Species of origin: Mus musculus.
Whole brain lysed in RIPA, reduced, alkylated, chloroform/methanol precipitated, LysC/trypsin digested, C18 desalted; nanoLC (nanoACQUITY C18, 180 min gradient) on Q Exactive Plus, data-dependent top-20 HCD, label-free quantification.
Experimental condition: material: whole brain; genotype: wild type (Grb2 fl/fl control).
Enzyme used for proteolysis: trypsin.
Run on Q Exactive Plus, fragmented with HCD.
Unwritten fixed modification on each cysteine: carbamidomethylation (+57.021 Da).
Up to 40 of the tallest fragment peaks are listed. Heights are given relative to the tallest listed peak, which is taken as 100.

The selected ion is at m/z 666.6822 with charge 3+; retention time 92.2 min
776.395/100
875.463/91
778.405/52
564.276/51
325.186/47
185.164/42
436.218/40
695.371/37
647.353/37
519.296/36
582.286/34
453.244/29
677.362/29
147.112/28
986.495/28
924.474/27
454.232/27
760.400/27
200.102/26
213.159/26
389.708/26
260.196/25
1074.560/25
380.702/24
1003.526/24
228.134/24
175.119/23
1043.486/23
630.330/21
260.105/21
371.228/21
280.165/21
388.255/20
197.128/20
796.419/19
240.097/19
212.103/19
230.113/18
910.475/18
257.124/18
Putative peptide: EPVQQLTQAQVEQMQLK
Confidence in the match: 99%
Calculated monoisotopic mass: 1997.0252 Da
Precursor mass error: -0.2 ppm
Explained intensity: 80%
Backbone bonds with an ion: 13 of 16
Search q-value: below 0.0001
Order taken from the database: E1-Q4
What each peak is:
- 147.112: y1
- 197.128: int(PV)
- 200.102: int(QA)
- 212.103: int(TQ-H2O)
- 228.134: int(VQ)
- 230.113: int(TQ)
- 257.124: int(QQ)
- 260.105: int(QM)
- 260.196: y2
- 325.186: int(PVQ)
- 371.228: y3-NH3
- 388.255: y3
- 436.218: b4-H2O
- 453.244: int(PVQQ)
- 454.232: b4
- 519.296: y4
- 564.276: b5-H2O
- 582.286: b5
- 630.330: y5-NH3
- 647.353: y5
- 677.362: b6-H2O
- 695.371: b6
- 776.395: y6
- 778.405: b7-H2O
- 796.419: b7
- 875.463: y7
- 924.474: b8
- 986.495: y8-NH3
- 1003.526: y8
- 1074.560: y9